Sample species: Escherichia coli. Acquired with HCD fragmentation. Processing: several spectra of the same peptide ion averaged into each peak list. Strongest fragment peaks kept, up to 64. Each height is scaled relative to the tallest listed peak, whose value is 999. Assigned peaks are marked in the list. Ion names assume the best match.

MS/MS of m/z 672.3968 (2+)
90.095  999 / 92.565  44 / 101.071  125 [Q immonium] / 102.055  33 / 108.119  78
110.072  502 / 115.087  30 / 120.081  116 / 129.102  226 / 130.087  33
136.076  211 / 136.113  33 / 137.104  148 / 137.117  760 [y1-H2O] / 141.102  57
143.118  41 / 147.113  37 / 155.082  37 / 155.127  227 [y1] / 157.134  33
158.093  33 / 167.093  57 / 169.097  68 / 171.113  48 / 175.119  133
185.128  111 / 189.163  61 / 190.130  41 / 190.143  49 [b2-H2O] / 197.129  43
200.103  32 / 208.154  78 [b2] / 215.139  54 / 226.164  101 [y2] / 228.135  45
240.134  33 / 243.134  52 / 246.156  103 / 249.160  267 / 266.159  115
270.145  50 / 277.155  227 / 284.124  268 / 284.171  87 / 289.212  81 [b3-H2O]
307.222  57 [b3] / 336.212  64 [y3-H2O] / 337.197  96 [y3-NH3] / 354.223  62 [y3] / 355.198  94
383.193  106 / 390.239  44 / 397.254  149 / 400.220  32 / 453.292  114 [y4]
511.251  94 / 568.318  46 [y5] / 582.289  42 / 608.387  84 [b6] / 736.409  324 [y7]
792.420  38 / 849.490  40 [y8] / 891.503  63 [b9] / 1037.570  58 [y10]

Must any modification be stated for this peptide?
Yes, as follows: a heavy SILAC label on K1 and a heavy SILAC label on K13.

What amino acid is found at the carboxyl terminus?
K, that is, lysine.

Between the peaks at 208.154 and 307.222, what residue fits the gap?
Observed 99.068, residue mass 99.068, matched to valine (V).

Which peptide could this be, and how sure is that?
K(+8.01)AVSTLPADVQAK(+8.01) 0.99

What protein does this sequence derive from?
Cell division protein DamX (damX, P11557), residues 401 to 413.

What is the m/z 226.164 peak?
The m/z 226.164 peak is y2, meaning the last 2 residues (AK), charge 1+.